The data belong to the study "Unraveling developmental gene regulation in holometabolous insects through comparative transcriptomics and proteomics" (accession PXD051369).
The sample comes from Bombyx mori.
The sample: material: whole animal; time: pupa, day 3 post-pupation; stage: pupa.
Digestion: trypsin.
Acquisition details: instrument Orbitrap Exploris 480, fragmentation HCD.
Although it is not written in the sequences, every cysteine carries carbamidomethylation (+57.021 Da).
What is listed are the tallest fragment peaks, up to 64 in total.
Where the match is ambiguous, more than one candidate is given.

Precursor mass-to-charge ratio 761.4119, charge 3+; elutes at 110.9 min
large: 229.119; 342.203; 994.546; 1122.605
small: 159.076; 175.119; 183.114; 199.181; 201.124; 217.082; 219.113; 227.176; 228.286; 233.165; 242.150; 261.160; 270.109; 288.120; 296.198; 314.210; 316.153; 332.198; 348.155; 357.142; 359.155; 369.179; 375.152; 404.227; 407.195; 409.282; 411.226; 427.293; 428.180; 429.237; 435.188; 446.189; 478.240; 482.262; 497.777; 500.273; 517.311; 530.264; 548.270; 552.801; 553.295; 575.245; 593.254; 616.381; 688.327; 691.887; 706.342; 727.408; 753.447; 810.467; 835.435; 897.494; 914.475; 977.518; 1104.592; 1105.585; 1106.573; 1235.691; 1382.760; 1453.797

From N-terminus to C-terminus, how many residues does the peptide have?
Number of residues: 22.

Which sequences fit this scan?
  LDLISASEAFLQPSGHVISAAR	high

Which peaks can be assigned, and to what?
159.08 [int(SA)], 175.12 [y1], 199.18 [int(LI-CO)], 201.12 [a2], 217.08 [int(SE)], 219.11 [int(AF)], 227.18 [int(LI)], 229.12 [b2], 233.17 [int(FL-CO)], 242.15 [int(LQ)], 261.16 [int(FL)], 270.11 [int(ASE-H2O)], 288.12 [int(ASE)], 314.21 [a3], 332.20 [int(AFL)], 342.20 [b3], 348.16 [int(EAF)], 359.16 [int(ASEA)], 375.15 [int(SASE)], 404.23 [y4], 429.24 [int(DLIS)], 435.19 [int(SEAF)], 478.24 [int(PSGHV)], 497.78 [y10(2+)], 517.31 [y5], 552.80 [y11-H2O(2+)], 553.30 [y11-NH3(2+)], 616.38 [y6], 691.89 [y13(2+)], 727.41 [y14(2+)], 753.45 [y7], 810.47 [y8], 835.44 [y16(2+)], 897.49 [y9], 914.48 [y18(2+)], 977.52 [y10-NH3], 994.55 [y10], 1104.59 [y11-H2O], 1105.59 [y11-NH3], 1122.61 [y11], 1235.69 [y12], 1382.76 [y13], 1453.80 [y14]

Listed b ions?
b2 and b3.

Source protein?
Talin-1 (A0A8R2M506), residues 1004 to 1025; it is shared, with other genes numbering 10.

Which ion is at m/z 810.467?
The annotation at m/z 810.467 is y8, which stands for the last 8 residues (GHVISAAR), charge 1+.

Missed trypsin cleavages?
The peptide contains none.